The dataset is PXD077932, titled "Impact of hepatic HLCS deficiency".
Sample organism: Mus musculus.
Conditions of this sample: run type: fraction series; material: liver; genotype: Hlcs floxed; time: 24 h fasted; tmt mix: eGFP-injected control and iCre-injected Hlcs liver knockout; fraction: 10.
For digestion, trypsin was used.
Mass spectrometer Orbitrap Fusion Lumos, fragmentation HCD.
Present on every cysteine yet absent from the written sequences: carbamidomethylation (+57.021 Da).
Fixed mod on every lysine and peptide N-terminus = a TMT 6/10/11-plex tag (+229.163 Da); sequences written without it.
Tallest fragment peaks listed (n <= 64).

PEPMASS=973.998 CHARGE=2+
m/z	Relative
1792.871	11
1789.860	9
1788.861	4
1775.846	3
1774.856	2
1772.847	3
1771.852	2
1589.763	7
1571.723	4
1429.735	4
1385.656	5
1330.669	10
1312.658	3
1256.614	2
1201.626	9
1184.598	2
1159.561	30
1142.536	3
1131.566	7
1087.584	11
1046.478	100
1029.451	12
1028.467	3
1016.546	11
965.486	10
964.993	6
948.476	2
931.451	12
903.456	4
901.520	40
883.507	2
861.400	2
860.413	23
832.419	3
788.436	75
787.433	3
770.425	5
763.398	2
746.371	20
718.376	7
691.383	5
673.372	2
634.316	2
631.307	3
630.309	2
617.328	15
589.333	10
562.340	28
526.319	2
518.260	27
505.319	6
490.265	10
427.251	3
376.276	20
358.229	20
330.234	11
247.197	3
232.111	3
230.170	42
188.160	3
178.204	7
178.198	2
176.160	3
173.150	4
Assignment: QCVENADLPEGEK, 0.99
Mods: only the fixed ones; Molecular formula: C76[13C]8H137N19[15N]2O29S; Monoisotopic mass: 1945.9821 Da; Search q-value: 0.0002; Protein: 26S proteasome non-ATPase regulatory subunit 1 (Psmd1, Q3TXS7); Position in protein: 111-123; Organism: Mus musculus; Stretches of unproven order: none
Interpreted peaks: 230.170 is cleaved tag, 330.234 is a1, 358.229 is b1, 376.276 is y1, 490.265 is a2, 505.319 is y2, 518.260 is b2, 562.340 is y3, 589.333 is a3, 617.328 is b3, 673.372 is y4-H2O, 691.383 is y4, 718.376 is a4, 746.371 is b4, 770.425 is y5-H2O, 788.436 is y5, 832.419 is a5, 860.413 is b5, 883.507 is y6-H2O, 901.520 is y6, 903.456 is a6, 931.451 is b6, 964.993 is parent-H2O++, 965.486 is parent-NH3++, 1016.546 is y7, 1028.467 is b7-H2O, 1029.451 is b7-NH3, 1046.478 is b7, 1087.584 is y8, 1131.566 is a8, 1142.536 is b8-NH3, 1159.561 is b8, 1184.598 is y9-NH3, 1201.626 is y9, 1256.614 is b9, 1312.658 is y10-H2O, 1330.669 is y10, 1385.656 is b10, 1429.735 is y11, 1571.723 is b12, 1589.763 is y12